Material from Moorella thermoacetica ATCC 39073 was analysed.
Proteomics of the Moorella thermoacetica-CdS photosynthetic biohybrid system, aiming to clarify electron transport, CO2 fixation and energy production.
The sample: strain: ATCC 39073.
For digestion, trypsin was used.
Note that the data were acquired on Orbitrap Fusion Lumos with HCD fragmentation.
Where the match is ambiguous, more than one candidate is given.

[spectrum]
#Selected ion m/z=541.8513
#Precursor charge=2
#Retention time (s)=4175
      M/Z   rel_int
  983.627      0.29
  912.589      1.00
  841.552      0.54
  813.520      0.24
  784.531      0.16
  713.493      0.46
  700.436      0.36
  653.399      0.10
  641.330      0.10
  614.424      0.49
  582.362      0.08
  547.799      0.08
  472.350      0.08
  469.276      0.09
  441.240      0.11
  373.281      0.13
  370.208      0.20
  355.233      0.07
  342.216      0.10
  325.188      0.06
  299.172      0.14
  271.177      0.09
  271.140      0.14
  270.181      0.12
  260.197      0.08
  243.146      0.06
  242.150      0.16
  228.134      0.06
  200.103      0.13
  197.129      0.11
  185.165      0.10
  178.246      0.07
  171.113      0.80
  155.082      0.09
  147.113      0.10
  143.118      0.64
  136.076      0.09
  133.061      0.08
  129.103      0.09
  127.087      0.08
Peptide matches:
1) VAAGAVAAVLLK	0.99
Calculated monoisotopic mass: 1081.6859 Da; Error: +2.0 ppm; Matched intensity: 76%; Cleavages seen: 10 of 11; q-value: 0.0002; Residues whose order the peaks leave open: none
Assigned peaks:
y1-H2O: 129.10
a2: 143.12
y1: 147.11
b2: 171.11
int AAG: 200.10
int GAV: 228.13
b3: 242.15
y2: 260.20
int AAGA: 271.14
a4: 271.18
b4: 299.17
a5: 342.22
int AAVL: 355.23
b5: 370.21
y3: 373.28
b6: 469.28
y4: 472.35
y6: 614.42
y7: 713.49
y8: 784.53
y9: 841.55
y10: 912.59
y11: 983.63